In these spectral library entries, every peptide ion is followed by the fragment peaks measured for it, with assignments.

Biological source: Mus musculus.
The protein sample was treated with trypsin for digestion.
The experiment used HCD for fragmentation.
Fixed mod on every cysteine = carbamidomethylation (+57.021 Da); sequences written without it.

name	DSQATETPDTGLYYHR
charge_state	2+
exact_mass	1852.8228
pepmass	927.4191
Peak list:
* (129.065,4)
* (129.102,8)
* (140.033,3)
* (157.108,3) "y1-18"
* (175.119,24) "y1"
* (181.019,3)
* (183.149,4)
* (185.056,5) "b2-18"
* (202.082,5)
* (216.098,6) "SQ internal"
* (217.061,8)
* (217.080,5) "DT internal"
* (231.097,5) "TE internal"
* (249.124,4)
* (284.125,5)
* (302.787,4)
* (312.178,10) "y2"
* (313.115,17) "b3-18"
* (331.126,21) "b3"
* (374.166,4) "a4"
* (402.161,25) "b4"
* (413.839,5)
* (475.239,12) "y3"
* (485.200,9) "b5-18"
* (503.210,11) "b5"
* (506.501,4)
* (561.272,6) "y9^2+"
* (614.245,16) "b6-18"
* (632.250,5) "b6"
* (638.299,10) "y4"
* (715.292,8) "b7-18"
* (733.297,7) "b7"
* (796.353,8)
* (808.407,7) "y6"
* (810.372,4)
* (818.376,4)
* (820.393,4)
* (863.430,8)
* (869.869,5)
* (871.862,13)
* (881.372,5)
* (909.447,43) "y7"
* (912.932,4)
* (918.431,17)
* (918.911,11) "precursor-17^2+"
* (1024.488,8) "y8"
* (1121.536,100) "y9"
* (1178.555,7)
* (1222.584,39) "y10"
* (1224.606,7)
* (1319.568,5)
* (1351.626,25) "y11"
* (1352.609,16)
* (1452.676,23) "y12"
* (1523.700,13) "y13"
Reliability: confident